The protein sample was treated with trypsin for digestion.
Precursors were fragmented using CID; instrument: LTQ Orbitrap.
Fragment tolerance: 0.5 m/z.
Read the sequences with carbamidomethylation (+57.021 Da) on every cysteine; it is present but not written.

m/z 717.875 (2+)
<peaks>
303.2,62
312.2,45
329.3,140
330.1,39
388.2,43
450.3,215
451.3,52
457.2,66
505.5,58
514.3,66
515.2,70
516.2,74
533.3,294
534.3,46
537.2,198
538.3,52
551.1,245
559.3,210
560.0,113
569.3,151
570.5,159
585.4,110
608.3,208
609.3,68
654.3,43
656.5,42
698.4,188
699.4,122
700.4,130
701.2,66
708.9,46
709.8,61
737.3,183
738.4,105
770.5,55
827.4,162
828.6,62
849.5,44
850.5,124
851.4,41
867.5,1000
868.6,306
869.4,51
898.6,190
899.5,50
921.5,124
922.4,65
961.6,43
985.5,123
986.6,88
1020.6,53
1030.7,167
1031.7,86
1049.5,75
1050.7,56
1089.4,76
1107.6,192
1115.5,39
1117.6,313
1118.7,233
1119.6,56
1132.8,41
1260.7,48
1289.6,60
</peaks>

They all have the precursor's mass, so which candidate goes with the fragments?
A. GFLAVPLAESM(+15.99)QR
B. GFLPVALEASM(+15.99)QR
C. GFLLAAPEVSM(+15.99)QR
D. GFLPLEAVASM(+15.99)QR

Answer: B (GFLPVALEASM(+15.99)QR). Per candidate, the matched b and y ions number 13 for A, 18 for B, 9 for C and 12 for D.

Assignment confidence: high, 99%
Peak annotations: 303.2 = y2, 450.3 = y3, 451.3 = y3 M+1, 514.3 = b5, 537.2 = y4, 538.3 = y4 M+1, 559.3 = y10(2+), 585.4 = b6, 608.3 = y5, 609.3 = y5 M+1, 698.4 = b7, 708.9 = precursor-18(2+), 737.3 = y6, 738.4 = y6 M+1, 827.4 = b8, 850.5 = y7, 851.4 = y7 M+1, 898.6 = b9, 899.5 = b9 M+1, 921.5 = y8, 922.4 = y8 M+1, 985.5 = b10, 986.6 = b10 M+1, 1020.6 = y9, 1117.6 = y10, 1118.7 = y10 M+1, 1260.7 = b12